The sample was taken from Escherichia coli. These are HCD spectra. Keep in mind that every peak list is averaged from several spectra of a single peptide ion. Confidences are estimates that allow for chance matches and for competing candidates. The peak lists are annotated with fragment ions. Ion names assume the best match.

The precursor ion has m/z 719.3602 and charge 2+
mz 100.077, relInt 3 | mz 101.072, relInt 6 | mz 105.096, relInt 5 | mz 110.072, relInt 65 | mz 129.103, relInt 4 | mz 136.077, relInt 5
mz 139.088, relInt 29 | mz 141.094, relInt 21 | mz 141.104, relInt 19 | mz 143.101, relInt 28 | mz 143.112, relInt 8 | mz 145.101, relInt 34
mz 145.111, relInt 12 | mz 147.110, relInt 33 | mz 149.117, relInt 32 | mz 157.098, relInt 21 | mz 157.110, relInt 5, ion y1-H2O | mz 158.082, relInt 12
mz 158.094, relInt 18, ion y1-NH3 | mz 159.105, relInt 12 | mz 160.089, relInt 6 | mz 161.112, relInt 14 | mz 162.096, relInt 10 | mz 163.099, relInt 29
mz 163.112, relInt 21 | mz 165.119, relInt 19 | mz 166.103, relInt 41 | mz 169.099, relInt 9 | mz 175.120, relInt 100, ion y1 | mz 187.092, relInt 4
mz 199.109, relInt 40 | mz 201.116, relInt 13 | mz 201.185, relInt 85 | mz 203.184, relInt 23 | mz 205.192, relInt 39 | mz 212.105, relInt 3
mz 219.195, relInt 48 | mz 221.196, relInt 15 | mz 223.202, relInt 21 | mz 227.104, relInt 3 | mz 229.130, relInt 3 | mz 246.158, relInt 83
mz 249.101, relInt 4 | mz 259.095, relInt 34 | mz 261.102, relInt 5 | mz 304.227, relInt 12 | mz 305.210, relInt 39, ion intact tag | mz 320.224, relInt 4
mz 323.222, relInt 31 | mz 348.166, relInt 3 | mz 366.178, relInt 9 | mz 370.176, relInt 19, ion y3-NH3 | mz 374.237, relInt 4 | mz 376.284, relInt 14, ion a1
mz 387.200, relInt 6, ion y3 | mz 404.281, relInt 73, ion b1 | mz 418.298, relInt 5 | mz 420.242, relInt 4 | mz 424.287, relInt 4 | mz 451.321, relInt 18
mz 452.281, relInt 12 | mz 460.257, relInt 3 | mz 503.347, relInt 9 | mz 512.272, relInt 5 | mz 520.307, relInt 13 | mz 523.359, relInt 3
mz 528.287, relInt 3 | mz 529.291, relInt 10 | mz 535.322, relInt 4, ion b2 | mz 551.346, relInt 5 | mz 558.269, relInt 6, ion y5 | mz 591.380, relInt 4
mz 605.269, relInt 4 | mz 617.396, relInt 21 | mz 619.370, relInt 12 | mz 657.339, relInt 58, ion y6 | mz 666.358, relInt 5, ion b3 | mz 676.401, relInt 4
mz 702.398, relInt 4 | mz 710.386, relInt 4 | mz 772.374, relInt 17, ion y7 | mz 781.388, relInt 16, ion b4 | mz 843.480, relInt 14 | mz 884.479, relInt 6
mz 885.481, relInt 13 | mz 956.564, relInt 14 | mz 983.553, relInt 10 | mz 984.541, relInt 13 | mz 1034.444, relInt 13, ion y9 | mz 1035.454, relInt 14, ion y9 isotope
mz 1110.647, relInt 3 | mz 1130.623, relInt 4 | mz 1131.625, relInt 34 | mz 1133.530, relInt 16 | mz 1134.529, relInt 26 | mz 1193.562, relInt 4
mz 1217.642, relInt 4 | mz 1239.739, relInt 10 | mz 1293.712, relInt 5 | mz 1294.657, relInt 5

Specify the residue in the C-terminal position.
R, arginine.

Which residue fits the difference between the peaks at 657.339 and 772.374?
Gap: 115.035 | Match: asparagine (N) with deamidation | Residue mass: 115.027

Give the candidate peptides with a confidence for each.
[+304.2054]-VMMN[+0.9840]VGNPDR, probability 99%

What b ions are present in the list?
b1, b2, b3 and b4.

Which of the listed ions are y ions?
y1, y3, y5, y6, y7 and y9.

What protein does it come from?
Phosphoenolpyruvate synthase (ppsA, P23538), residues 486 to 495.